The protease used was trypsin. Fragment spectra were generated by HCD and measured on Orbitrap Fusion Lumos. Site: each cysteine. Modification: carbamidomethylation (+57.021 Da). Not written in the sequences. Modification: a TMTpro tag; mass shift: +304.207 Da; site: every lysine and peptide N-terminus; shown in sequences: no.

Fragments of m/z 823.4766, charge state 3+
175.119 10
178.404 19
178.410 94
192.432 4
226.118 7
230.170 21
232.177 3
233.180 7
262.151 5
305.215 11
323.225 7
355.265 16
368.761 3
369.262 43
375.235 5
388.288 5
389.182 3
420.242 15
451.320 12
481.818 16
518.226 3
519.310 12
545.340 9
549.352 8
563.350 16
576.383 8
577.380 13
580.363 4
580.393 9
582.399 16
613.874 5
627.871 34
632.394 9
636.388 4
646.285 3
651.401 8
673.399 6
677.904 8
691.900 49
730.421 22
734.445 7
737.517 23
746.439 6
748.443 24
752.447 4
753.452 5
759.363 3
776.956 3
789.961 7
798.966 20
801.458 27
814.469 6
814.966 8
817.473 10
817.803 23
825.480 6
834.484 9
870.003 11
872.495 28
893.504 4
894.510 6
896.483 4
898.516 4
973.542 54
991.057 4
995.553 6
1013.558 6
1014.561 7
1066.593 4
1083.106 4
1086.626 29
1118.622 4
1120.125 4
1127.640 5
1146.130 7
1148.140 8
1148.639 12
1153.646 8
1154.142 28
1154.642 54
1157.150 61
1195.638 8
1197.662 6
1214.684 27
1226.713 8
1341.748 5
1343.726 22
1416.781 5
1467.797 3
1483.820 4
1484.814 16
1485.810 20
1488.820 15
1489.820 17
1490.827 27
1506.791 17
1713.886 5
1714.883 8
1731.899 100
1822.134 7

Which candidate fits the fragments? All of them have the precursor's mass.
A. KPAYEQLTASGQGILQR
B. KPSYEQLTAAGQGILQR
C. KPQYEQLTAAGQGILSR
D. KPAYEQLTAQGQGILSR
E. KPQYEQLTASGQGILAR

C; KPQYEQLTAAGQGILSR. Matches (b and y ions) = 4 for A, 7 for B, 26 for C, 12 for D and 18 for E.

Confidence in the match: firm, 99%
Annotated peaks:
y(1)	175.119
int(PQ)	226.118
y(2)	262.151
cleaved tag	305.215
b(1)^2	369.262
y(3)	375.235
int(PQY)	389.182
b(3)^2	481.818
int(PQYE)	518.226
y(5)	545.340
b(4)^2	563.350
b(5)^2	627.871
int(PQYEQ)	646.285
y(6)	673.399
b(6)^2	691.900
y(7)	730.421
b(1)	737.517
b(7)^2	748.443
int(PQYEQL)	759.363
b(8)-H2O^2	789.961
b(8)^2	798.966
y(8)	801.458
precursor-H2O^3	817.473
precursor-NH3^3	817.803
b(9)-H2O^2	825.480
b(9)^2	834.484
b(10)^2	870.003
y(9)	872.495
b(11)^2	898.516
y(10)	973.542
b(13)^2	991.057
y(11)	1086.626
y(12)-NH3	1197.662
y(12)	1214.684
y(13)	1343.726
y(14)	1506.791
y(16)-H2O	1713.886
y(16)-NH3	1714.883
y(16)	1731.899